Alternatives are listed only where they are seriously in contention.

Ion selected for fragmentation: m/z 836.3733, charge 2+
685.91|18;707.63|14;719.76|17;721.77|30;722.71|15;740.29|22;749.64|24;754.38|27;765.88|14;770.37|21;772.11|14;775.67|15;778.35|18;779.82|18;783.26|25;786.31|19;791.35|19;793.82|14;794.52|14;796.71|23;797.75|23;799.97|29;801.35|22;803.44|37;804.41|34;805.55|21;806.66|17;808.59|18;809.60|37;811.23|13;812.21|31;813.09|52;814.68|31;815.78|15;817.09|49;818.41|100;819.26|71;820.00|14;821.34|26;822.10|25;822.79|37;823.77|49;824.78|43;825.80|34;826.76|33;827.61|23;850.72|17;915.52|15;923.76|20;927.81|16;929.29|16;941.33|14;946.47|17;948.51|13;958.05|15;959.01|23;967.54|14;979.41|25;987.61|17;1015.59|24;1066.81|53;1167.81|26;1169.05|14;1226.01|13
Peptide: SSSNETSEEFDAQIK (prob. 90%)
PTMs: none | Calculated monoisotopic mass: 1670.7271 Da | Protein: Uncharacterized protein (SELMODRAFT_108337, D8S3R6) | Position in protein: 673-687 | Observed mass: 1670.732 Da
Ions assigned:
685.91|18 <n/a>;707.63|14 <n/a>;719.76|17 <n/a>;721.77|30 <y6+>;722.71|15 <y6+ iso1>;740.29|22 <n/a>;749.64|24 <n/a>;754.38|27 <n/a>;765.88|14 <n/a>;770.37|21 <n/a>;772.11|14 <n/a>;775.67|15 <n/a>;778.35|18 <n/a>;779.82|18 <n/a>;783.26|25 <n/a>;786.31|19 <n/a>;791.35|19 <n/a>;793.82|14 <n/a>;794.52|14 <n/a>;796.71|23 <n/a>;797.75|23 <n/a>;799.97|29 <n/a>;801.35|22 <n/a>;803.44|37 <n/a>;804.41|34 <n/a>;805.55|21 <n/a>;806.66|17 <n/a>;808.59|18 <n/a>;809.60|37 <n/a>;811.23|13 <n/a>;812.21|31 <n/a>;813.09|52 <n/a>;814.68|31 <n/a>;815.78|15 <n/a>;817.09|49 <n/a>;818.41|100 <n/a>;819.26|71 <n/a>;820.00|14 <n/a>;821.34|26 <n/a>;822.10|25 <n/a>;822.79|37 <n/a>;823.77|49 <n/a>;824.78|43 <n/a>;825.80|34 <n/a>;826.76|33 <n/a>;827.61|23 <n/a>;850.72|17 <y7+>;915.52|15 <n/a>;923.76|20 <n/a>;927.81|16 <n/a>;929.29|16 <n/a>;941.33|14 <n/a>;946.47|17 <n/a>;948.51|13 <n/a>;958.05|15 <n/a>;959.01|23 <n/a>;967.54|14 <n/a>;979.41|25 <n/a>;987.61|17 <n/a>;1015.59|24 <n/a>;1066.81|53 <y9+>;1167.81|26 <y10+>;1169.05|14 <n/a>;1226.01|13 <n/a>

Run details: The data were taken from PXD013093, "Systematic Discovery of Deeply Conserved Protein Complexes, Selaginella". The sample material stems from Selaginella moellendorffii. Peptides were produced with trypsin as the protease. Instrument: Orbitrap Fusion Lumos. Fragment tolerance: 0.5 m/z.